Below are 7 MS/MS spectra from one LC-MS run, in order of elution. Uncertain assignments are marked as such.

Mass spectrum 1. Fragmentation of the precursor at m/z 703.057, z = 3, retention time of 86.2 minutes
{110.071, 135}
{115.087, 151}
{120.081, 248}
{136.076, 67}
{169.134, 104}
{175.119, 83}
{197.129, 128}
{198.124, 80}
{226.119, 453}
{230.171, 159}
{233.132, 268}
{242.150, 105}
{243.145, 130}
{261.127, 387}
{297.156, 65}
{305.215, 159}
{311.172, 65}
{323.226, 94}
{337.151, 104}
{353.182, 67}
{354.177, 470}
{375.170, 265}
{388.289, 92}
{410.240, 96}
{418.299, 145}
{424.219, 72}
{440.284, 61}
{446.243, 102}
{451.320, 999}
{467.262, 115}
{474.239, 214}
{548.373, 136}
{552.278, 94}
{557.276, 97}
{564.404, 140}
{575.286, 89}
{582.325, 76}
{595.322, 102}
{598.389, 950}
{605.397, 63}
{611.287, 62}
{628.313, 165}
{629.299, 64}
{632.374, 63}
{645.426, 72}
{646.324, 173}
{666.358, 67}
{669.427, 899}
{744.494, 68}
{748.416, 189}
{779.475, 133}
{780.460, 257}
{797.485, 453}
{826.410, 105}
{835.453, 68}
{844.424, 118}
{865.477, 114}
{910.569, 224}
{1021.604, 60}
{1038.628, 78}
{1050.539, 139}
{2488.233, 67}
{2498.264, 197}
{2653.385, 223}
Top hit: M[Oxidation]LNVTAPTPQQLQAFK[TMTpro]
Chance of being right: 0.99
Could also be: nothing close
Modified residues: oxidation on M1 and a TMTpro tag on K16 | Formula: C88[13C]7H156N22[15N]2O27S | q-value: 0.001 | Neutral mass: 2106.149 Da | Order not fixed by the main ion series: M1-L2, P7-T8, P9-Q10
Peak annotations:
{110.071, 135} unknown
{115.087, 151} unknown
{120.081, 248} F immonium
{136.076, 67} unknown
{169.134, 104} unknown
{175.119, 83} unknown
{197.129, 128} b2-CH4SO+
{198.124, 80} int. PQ-CO
{226.119, 453} int. PQ
{230.171, 159} unknown
{233.132, 268} a2+
{242.150, 105} int. QL
{243.145, 130} unknown
{261.127, 387} b2+
{297.156, 65} unknown
{305.215, 159} intact tag
{311.172, 65} b3-CH4SO+
{323.226, 94} unknown
{337.151, 104} unknown
{353.182, 67} unknown
{354.177, 470} int. PQQ
{375.170, 265} b3+
{388.289, 92} unknown
{410.240, 96} b4-CH4SO+
{418.299, 145} unknown
{424.219, 72} int. PTPQ
{440.284, 61} unknown
{446.243, 102} a4+
{451.320, 999} y1+
{467.262, 115} int. PQQL
{474.239, 214} b4+
{548.373, 136} unknown
{552.278, 94} int. PTPQQ
{557.276, 97} b5-H2O+
{564.404, 140} unknown
{575.286, 89} b5+
{582.325, 76} b6-CH4SO+
{595.322, 102} int. PQQLQ
{598.389, 950} y2+
{605.397, 63} unknown
{611.287, 62} unknown
{628.313, 165} b6-H2O+
{629.299, 64} b6-NH3+
{632.374, 63} y8++
{645.426, 72} unknown
{646.324, 173} b6+
{666.358, 67} int. PQQLQA
{669.427, 899} y3+
{744.494, 68} unknown
{748.416, 189} unknown
{779.475, 133} y4-H2O+
{780.460, 257} y4-NH3+
{797.485, 453} y4+
{826.410, 105} b8-H2O+
{835.453, 68} unknown
{844.424, 118} b8+
{865.477, 114} unknown
{910.569, 224} y5+
{1021.604, 60} y6-NH3+
{1038.628, 78} y6+
{1050.539, 139} unknown
{2488.233, 67} unknown
{2498.264, 197} unknown
{2653.385, 223} unknown

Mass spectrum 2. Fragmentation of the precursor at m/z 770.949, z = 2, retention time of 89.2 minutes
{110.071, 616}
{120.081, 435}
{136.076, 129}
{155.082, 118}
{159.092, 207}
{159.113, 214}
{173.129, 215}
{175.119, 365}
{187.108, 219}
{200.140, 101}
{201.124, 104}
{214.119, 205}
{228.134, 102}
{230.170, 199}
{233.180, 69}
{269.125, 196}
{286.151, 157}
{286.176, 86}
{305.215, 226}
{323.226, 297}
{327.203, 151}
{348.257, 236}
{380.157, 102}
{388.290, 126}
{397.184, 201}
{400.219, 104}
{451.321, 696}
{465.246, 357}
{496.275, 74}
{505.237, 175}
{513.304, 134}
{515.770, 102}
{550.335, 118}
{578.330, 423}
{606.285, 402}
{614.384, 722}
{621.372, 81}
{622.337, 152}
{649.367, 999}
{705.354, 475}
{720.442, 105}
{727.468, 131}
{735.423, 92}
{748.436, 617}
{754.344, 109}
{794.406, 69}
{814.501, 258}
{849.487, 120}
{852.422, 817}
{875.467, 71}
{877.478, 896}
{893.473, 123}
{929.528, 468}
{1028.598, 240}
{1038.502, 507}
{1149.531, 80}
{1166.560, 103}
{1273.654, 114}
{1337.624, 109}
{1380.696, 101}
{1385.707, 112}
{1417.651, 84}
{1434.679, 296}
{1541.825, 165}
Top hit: SVVNLVDSIYK[TMTpro]
Chance of being right: 0.99
Could also be: nothing close
Modified residues: a TMTpro tag on K11 | Formula: C64[13C]7H118N14[15N]2O21 | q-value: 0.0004 | Neutral mass: 1539.883 Da | Order not fixed by the main ion series: S1-V2
Peak annotations:
{110.071, 616} unknown
{120.081, 435} unknown
{136.076, 129} Y immonium
{155.082, 118} unknown
{159.092, 207} unknown
{159.113, 214} a2+
{173.129, 215} unknown
{175.119, 365} unknown
{187.108, 219} b2+
{200.140, 101} unknown
{201.124, 104} unknown
{214.119, 205} unknown
{228.134, 102} unknown
{230.170, 199} unknown
{233.180, 69} unknown
{269.125, 196} unknown
{286.151, 157} unknown
{286.176, 86} b3+
{305.215, 226} intact tag
{323.226, 297} unknown
{327.203, 151} int. VNL
{348.257, 236} unknown
{380.157, 102} unknown
{388.290, 126} unknown
{397.184, 201} unknown
{400.219, 104} b4+
{451.321, 696} y1+
{465.246, 357} unknown
{496.275, 74} b5-NH3+
{505.237, 175} unknown
{513.304, 134} b5+
{515.770, 102} unknown
{550.335, 118} unknown
{578.330, 423} unknown
{606.285, 402} unknown
{614.384, 722} y2+
{621.372, 81} unknown
{622.337, 152} unknown
{649.367, 999} unknown
{705.354, 475} unknown
{720.442, 105} unknown
{727.468, 131} y3+
{735.423, 92} unknown
{748.436, 617} unknown
{754.344, 109} unknown
{794.406, 69} unknown
{814.501, 258} y4+
{849.487, 120} unknown
{852.422, 817} unknown
{875.467, 71} unknown
{877.478, 896} unknown
{893.473, 123} unknown
{929.528, 468} y5+
{1028.598, 240} y6+
{1038.502, 507} unknown
{1149.531, 80} unknown
{1166.560, 103} unknown
{1273.654, 114} unknown
{1337.624, 109} unknown
{1380.696, 101} unknown
{1385.707, 112} unknown
{1417.651, 84} unknown
{1434.679, 296} unknown
{1541.825, 165} unknown

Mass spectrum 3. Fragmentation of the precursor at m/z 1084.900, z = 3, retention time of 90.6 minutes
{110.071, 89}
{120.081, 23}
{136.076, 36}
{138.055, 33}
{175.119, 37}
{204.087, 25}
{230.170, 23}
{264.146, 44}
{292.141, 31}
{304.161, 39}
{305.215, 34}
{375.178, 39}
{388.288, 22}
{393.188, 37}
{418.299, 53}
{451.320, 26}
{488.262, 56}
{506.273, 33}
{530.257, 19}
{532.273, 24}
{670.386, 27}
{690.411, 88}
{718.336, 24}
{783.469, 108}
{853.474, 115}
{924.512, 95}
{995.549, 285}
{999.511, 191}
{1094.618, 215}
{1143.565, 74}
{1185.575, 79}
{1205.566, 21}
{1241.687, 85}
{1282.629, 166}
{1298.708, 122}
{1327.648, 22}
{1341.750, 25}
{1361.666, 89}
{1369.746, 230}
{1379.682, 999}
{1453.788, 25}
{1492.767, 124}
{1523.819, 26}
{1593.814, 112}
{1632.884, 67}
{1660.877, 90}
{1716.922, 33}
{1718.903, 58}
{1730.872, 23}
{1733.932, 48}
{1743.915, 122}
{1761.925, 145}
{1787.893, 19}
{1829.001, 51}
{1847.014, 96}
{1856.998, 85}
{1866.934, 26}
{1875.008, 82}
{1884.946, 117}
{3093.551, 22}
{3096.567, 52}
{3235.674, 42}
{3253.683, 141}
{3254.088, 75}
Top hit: [TMTpro]-DHILPPTTIC[Carbamidomethyl]PVVLTM[Oxidation]PTAGTSVPEER via the M+1 peak
Chance of being right: 0.30
Could also be: [TMTpro]-DHILP[Oxidation]PTTIC[Carbamidomethyl]PVVLTMPTAGTSVPEER via the M+1 peak, 0.15; [TMTpro]-DHILPP[Oxidation]TTIC[Carbamidomethyl]PVVLTMPTAGTSVPEER via the M+1 peak, 0.15
Neutral mass: 3251.678 Da (M+1 peak)
Peak annotations (best match):
{110.071, 89} H immonium
{120.081, 23} unknown
{136.076, 36} unknown
{138.055, 33} unknown
{175.119, 37} y1+
{204.087, 25} unknown
{230.170, 23} unknown
{264.146, 44} unknown
{292.141, 31} unknown
{304.161, 39} y2+
{305.215, 34} intact tag
{375.178, 39} unknown
{388.288, 22} unknown
{393.188, 37} unknown
{418.299, 53} unknown
{451.320, 26} unknown
{488.262, 56} unknown
{506.273, 33} unknown
{530.257, 19} y4+
{532.273, 24} unknown
{670.386, 27} b3+
{690.411, 88} unknown
{718.336, 24} unknown
{783.469, 108} b4+
{853.474, 115} unknown
{924.512, 95} unknown
{995.549, 285} unknown
{999.511, 191} unknown
{1094.618, 215} unknown
{1143.565, 74} y11+
{1185.575, 79} unknown
{1205.566, 21} unknown
{1241.687, 85} unknown
{1282.629, 166} unknown
{1298.708, 122} unknown
{1327.648, 22} y13-CH4SO+
{1341.750, 25} unknown
{1361.666, 89} unknown
{1369.746, 230} unknown
{1379.682, 999} unknown
{1453.788, 25} unknown
{1492.767, 124} unknown
{1523.819, 26} unknown
{1593.814, 112} unknown
{1632.884, 67} unknown
{1660.877, 90} unknown
{1716.922, 33} unknown
{1718.903, 58} unknown
{1730.872, 23} unknown
{1733.932, 48} unknown
{1743.915, 122} unknown
{1761.925, 145} unknown
{1787.893, 19} unknown
{1829.001, 51} unknown
{1847.014, 96} unknown
{1856.998, 85} unknown
{1866.934, 26} unknown
{1875.008, 82} unknown
{1884.946, 117} unknown
{3093.551, 22} unknown
{3096.567, 52} unknown
{3235.674, 42} unknown
{3253.683, 141} unknown
{3254.088, 75} unknown

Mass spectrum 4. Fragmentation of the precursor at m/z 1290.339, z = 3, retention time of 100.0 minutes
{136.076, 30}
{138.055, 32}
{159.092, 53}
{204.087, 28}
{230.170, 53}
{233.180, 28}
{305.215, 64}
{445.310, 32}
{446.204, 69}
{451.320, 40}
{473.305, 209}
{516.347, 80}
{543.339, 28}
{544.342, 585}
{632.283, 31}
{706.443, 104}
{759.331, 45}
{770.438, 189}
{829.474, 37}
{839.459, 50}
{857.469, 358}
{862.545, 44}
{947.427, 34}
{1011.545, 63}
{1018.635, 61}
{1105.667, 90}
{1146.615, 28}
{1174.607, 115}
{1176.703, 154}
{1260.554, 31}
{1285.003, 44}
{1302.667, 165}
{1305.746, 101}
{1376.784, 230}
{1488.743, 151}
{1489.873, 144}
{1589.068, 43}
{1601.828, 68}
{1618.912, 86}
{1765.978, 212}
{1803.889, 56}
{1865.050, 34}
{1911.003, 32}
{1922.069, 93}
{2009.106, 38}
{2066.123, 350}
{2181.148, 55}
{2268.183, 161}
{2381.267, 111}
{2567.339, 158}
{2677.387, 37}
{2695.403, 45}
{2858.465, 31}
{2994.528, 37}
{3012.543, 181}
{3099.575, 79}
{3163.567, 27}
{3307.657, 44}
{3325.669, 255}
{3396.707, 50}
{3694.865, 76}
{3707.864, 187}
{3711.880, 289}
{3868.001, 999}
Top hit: [TMTpro]-PAAPESPGYQWLSDGSGVFEIAEASGVRPGTK[TMTpro]
Chance of being right: 0.99
Could also be: nothing close
Modified residues: a TMTpro tag on the N-terminus and a TMTpro tag on K32 | Formula: C161[13C]14H268N40[15N]4O54 | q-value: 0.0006 | Neutral mass: 3867.995 Da | Order not fixed by the main ion series: P1-A2, P4-E5, P7-G8, G26-V27, P29-T31
Peak annotations:
{136.076, 30} Y immonium
{138.055, 32} unknown
{159.092, 53} W immonium
{204.087, 28} unknown
{230.170, 53} unknown
{233.180, 28} unknown
{305.215, 64} intact tag
{445.310, 32} a2+
{446.204, 69} int. PGYQ
{451.320, 40} y1+
{473.305, 209} b2+
{516.347, 80} a3+
{543.339, 28} unknown
{544.342, 585} b3+
{632.283, 31} int. PGYQW
{706.443, 104} y4+
{759.331, 45} unknown
{770.438, 189} b5+
{829.474, 37} a6+
{839.459, 50} b6-H2O+
{857.469, 358} b6+
{862.545, 44} y5+
{947.427, 34} unknown
{1011.545, 63} b8+
{1018.635, 61} y7+
{1105.667, 90} y8+
{1146.615, 28} a9+
{1174.607, 115} b9+
{1176.703, 154} y9+
{1260.554, 31} unknown
{1285.003, 44} unknown
{1302.667, 165} b10+
{1305.746, 101} y10+
{1376.784, 230} y11+
{1488.743, 151} b11+
{1489.873, 144} y12+
{1589.068, 43} unknown
{1601.828, 68} b12+
{1618.912, 86} y13+
{1765.978, 212} y14+
{1803.889, 56} b14+
{1865.050, 34} y15+
{1911.003, 32} unknown
{1922.069, 93} y16+
{2009.106, 38} y17+
{2066.123, 350} y18+
{2181.148, 55} y19+
{2268.183, 161} y20+
{2381.267, 111} y21+
{2567.339, 158} y22+
{2677.387, 37} y23-H2O+
{2695.403, 45} y23+
{2858.465, 31} y24+
{2994.528, 37} y26-H2O+
{3012.543, 181} y26+
{3099.575, 79} y27+
{3163.567, 27} b28+
{3307.657, 44} y29-H2O+
{3325.669, 255} y29+
{3396.707, 50} y30+
{3694.865, 76} unknown
{3707.864, 187} unknown
{3711.880, 289} unknown
{3868.001, 999} unknown

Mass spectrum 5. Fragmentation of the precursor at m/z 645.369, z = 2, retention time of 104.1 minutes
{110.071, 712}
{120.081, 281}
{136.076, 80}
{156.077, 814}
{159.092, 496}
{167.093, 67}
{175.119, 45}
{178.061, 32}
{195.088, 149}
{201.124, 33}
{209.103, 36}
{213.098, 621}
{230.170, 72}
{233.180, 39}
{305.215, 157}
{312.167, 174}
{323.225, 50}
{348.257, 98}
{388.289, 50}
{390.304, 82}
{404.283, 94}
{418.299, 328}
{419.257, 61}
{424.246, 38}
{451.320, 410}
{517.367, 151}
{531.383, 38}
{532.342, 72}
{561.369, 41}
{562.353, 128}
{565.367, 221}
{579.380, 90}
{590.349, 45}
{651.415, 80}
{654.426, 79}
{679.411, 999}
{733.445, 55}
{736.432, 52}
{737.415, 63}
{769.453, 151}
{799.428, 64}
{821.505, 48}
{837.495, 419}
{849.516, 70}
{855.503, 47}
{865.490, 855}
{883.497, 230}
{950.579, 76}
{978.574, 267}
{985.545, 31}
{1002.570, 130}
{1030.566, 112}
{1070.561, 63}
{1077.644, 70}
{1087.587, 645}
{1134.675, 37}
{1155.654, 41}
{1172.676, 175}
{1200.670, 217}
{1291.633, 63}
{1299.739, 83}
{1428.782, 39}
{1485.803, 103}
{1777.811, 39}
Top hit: [TMTpro]-LFNWIVGH
Chance of being right: 0.99
Could also be: nothing close
Modified residues: a TMTpro tag on the N-terminus | Formula: C57[13C]7H93N13[15N]2O13 | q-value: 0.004 | Neutral mass: 1288.723 Da | Order not fixed by the main ion series: none
Peak annotations:
{110.071, 712} H immonium
{120.081, 281} F immonium
{136.076, 80} unknown
{156.077, 814} y1+
{159.092, 496} W immonium
{167.093, 67} unknown
{175.119, 45} unknown
{178.061, 32} unknown
{195.088, 149} y2-H2O+
{201.124, 33} unknown
{209.103, 36} unknown
{213.098, 621} y2+
{230.170, 72} unknown
{233.180, 39} unknown
{305.215, 157} intact tag
{312.167, 174} y3+
{323.225, 50} unknown
{348.257, 98} unknown
{388.289, 50} unknown
{390.304, 82} a1+
{404.283, 94} unknown
{418.299, 328} b1+
{419.257, 61} unknown
{424.246, 38} unknown
{451.320, 410} unknown
{517.367, 151} unknown
{531.383, 38} unknown
{532.342, 72} unknown
{561.369, 41} unknown
{562.353, 128} unknown
{565.367, 221} b2+
{579.380, 90} unknown
{590.349, 45} unknown
{651.415, 80} a3+
{654.426, 79} unknown
{679.411, 999} b3+
{733.445, 55} unknown
{736.432, 52} unknown
{737.415, 63} unknown
{769.453, 151} unknown
{799.428, 64} unknown
{821.505, 48} unknown
{837.495, 419} a4+
{849.516, 70} unknown
{855.503, 47} unknown
{865.490, 855} b4+
{883.497, 230} unknown
{950.579, 76} a5+
{978.574, 267} b5+
{985.545, 31} unknown
{1002.570, 130} unknown
{1030.566, 112} unknown
{1070.561, 63} unknown
{1077.644, 70} b6+
{1087.587, 645} unknown
{1134.675, 37} b7+
{1155.654, 41} unknown
{1172.676, 175} unknown
{1200.670, 217} unknown
{1291.633, 63} unknown
{1299.739, 83} unknown
{1428.782, 39} unknown
{1485.803, 103} unknown
{1777.811, 39} unknown

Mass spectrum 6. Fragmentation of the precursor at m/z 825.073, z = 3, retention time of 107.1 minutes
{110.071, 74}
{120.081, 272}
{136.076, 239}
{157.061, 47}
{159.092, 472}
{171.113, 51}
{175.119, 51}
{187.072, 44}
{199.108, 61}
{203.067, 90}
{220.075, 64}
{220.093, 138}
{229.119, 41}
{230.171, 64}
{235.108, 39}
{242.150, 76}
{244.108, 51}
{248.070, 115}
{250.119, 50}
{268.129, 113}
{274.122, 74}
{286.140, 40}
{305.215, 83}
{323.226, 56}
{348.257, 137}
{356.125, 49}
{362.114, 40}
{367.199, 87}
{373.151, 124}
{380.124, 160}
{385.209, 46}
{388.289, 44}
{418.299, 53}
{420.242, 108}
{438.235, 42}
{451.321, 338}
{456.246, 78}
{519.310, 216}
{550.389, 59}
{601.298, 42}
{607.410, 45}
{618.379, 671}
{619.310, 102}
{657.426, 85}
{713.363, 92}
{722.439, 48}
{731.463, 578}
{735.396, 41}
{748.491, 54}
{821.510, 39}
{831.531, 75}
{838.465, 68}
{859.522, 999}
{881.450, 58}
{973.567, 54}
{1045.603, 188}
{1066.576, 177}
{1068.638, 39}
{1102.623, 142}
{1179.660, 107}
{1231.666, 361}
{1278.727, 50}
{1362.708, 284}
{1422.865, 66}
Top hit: [TMTpro]-DVVLQWGEMPTSVAYIC[Carbamidomethyl]SN
Chance of being right: 0.99
Could also be: nothing close
Modified residues: a TMTpro tag on the N-terminus and carbamidomethylation on C17 | Formula: C103[13C]7H170N24[15N]2O34S2 | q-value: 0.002 | Neutral mass: 2472.197 Da | Order not fixed by the main ion series: P10-I16, S18-N19
Peak annotations:
{110.071, 74} unknown
{120.081, 272} unknown
{136.076, 239} Y immonium
{157.061, 47} unknown
{159.092, 472} W immonium
{171.113, 51} int. VA
{175.119, 51} unknown
{187.072, 44} int. GE
{199.108, 61} int. PT
{203.067, 90} y2-NH3+
{220.075, 64} int. C[Carbamidomethyl]S-CO
{220.093, 138} y2+
{229.119, 41} unknown
{230.171, 64} unknown
{235.108, 39} int. AY
{242.150, 76} int. LQ
{244.108, 51} int. WG
{248.070, 115} int. C[Carbamidomethyl]S
{250.119, 50} unknown
{268.129, 113} int. PTS-H2O
{274.122, 74} int. IC[Carbamidomethyl]
{286.140, 40} int. PTS
{305.215, 83} intact tag
{323.226, 56} unknown
{348.257, 137} unknown
{356.125, 49} unknown
{362.114, 40} y3-H2O+
{367.199, 87} unknown
{373.151, 124} int. WGE
{380.124, 160} y3+
{385.209, 46} int. PTSV
{388.289, 44} unknown
{418.299, 53} unknown
{420.242, 108} b1+
{438.235, 42} unknown
{451.321, 338} unknown
{456.246, 78} int. PTSVA
{519.310, 216} b2+
{550.389, 59} unknown
{601.298, 42} unknown
{607.410, 45} unknown
{618.379, 671} b3+
{619.310, 102} int. PTSVAY
{657.426, 85} unknown
{713.363, 92} unknown
{722.439, 48} unknown
{731.463, 578} b4+
{735.396, 41} unknown
{748.491, 54} unknown
{821.510, 39} unknown
{831.531, 75} a5+
{838.465, 68} unknown
{859.522, 999} b5+
{881.450, 58} unknown
{973.567, 54} unknown
{1045.603, 188} b6+
{1066.576, 177} unknown
{1068.638, 39} unknown
{1102.623, 142} b7+
{1179.660, 107} unknown
{1231.666, 361} b8+
{1278.727, 50} unknown
{1362.708, 284} b9+
{1422.865, 66} unknown

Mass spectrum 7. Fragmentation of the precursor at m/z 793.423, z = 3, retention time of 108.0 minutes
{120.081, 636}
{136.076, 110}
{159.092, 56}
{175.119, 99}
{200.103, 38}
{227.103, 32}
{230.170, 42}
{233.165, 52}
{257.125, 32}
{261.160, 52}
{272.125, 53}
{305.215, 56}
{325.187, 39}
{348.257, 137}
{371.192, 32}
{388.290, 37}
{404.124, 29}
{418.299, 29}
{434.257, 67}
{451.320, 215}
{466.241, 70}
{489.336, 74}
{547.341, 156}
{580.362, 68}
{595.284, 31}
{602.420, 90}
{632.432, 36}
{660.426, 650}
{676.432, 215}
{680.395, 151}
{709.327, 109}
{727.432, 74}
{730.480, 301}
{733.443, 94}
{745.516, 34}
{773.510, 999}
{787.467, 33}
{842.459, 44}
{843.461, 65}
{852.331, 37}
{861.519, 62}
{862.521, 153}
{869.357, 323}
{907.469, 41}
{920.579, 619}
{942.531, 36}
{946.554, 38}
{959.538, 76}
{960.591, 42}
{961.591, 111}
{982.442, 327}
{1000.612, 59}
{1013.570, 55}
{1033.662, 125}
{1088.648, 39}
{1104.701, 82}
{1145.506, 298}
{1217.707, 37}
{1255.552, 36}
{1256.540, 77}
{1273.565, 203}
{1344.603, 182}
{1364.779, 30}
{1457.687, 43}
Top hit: [TMTpro]-ELLIFLAQYLC[Carbamidomethyl]NEYQR via the M+1 peak
Chance of being right: 0.99
Could also be: nothing close
Modified residues: a TMTpro tag on the N-terminus and carbamidomethylation on C11 | Formula: C103[13C]7H170N24[15N]2O30S | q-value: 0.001 | Neutral mass: 2377.247 Da (M+1 peak) | Order not fixed by the main ion series: Y14-Q15
Peak annotations:
{120.081, 636} F immonium
{136.076, 110} Y immonium
{159.092, 56} unknown
{175.119, 99} y1+
{200.103, 38} int. AQ
{227.103, 32} unknown
{230.170, 42} unknown
{233.165, 52} int. IF-CO
{257.125, 32} unknown
{261.160, 52} int. IF
{272.125, 53} unknown
{305.215, 56} intact tag
{325.187, 39} unknown
{348.257, 137} unknown
{371.192, 32} unknown
{388.290, 37} unknown
{404.124, 29} int. C[Carbamidomethyl]NE
{418.299, 29} unknown
{434.257, 67} b1+
{451.320, 215} unknown
{466.241, 70} y3+
{489.336, 74} unknown
{547.341, 156} b2+
{580.362, 68} unknown
{595.284, 31} y4+
{602.420, 90} unknown
{632.432, 36} a3+
{660.426, 650} b3+
{676.432, 215} unknown
{680.395, 151} unknown
{709.327, 109} y5+
{727.432, 74} unknown
{730.480, 301} unknown
{733.443, 94} unknown
{745.516, 34} a4+
{773.510, 999} b4+
{787.467, 33} unknown
{842.459, 44} unknown
{843.461, 65} unknown
{852.331, 37} y6-NH3+
{861.519, 62} unknown
{862.521, 153} unknown
{869.357, 323} y6+
{907.469, 41} unknown
{920.579, 619} b5+
{942.531, 36} unknown
{946.554, 38} unknown
{959.538, 76} unknown
{960.591, 42} unknown
{961.591, 111} unknown
{982.442, 327} y7+
{1000.612, 59} unknown
{1013.570, 55} unknown
{1033.662, 125} b6+
{1088.648, 39} unknown
{1104.701, 82} b7+
{1145.506, 298} y8+
{1217.707, 37} unknown
{1255.552, 36} y9-H2O+
{1256.540, 77} y9-NH3+
{1273.565, 203} y9+
{1344.603, 182} y10+
{1364.779, 30} unknown
{1457.687, 43} y11+

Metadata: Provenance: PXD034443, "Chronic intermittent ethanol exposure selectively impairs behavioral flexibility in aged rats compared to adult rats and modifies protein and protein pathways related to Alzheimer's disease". Sample organism: Rattus norvegicus. The digesting enzyme was trypsin. Spectra were acquired on Q Exactive HF.